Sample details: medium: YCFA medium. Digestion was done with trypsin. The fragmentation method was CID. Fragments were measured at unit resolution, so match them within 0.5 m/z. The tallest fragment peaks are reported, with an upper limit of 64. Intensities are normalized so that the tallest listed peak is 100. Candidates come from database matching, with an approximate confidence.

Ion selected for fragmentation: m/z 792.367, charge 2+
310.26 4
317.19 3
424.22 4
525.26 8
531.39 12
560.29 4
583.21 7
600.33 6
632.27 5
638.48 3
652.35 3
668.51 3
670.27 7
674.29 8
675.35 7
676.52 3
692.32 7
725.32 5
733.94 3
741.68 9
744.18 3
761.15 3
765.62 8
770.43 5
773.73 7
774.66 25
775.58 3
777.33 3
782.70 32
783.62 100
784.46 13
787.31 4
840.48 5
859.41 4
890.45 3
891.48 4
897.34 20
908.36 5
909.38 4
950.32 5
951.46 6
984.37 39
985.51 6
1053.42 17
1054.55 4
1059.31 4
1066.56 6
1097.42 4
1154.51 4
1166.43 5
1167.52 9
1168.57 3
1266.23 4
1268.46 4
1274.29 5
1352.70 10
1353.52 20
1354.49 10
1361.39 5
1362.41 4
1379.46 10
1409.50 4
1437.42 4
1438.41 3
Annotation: 783.62 -> parent-H2O++, 984.37 -> y9, 897.34 -> y8, 525.26 -> y4, 692.32 -> y13++, 670.27 -> b7-NH3, 583.21 -> b6-NH3, 600.33 -> b6, 985.51 -> y9 13C, 725.32 -> y6, 840.48 -> y7, 1437.42 -> b14, 424.22 -> y3, 310.26 -> y2, 859.41 -> b9, 1059.31 -> b11, 1154.51 -> y11, 1268.46 -> y12, 1097.42 -> y10, 744.18 -> b8, 638.48 -> y5, 1438.41 -> b14 13C
First choice: AEDNGLSGDSLTNYK
Confidence in the match: high, 99%
Molecular formula: C65H102N18O28; Matched intensity: 45%; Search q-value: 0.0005; Protein match: RND family efflux transporter, MFP subunit (SAMN02745229_03661, A0A1M6E4U2); Position in protein: 215-229; Protein's organism: Butyrivibrio fibrisolvens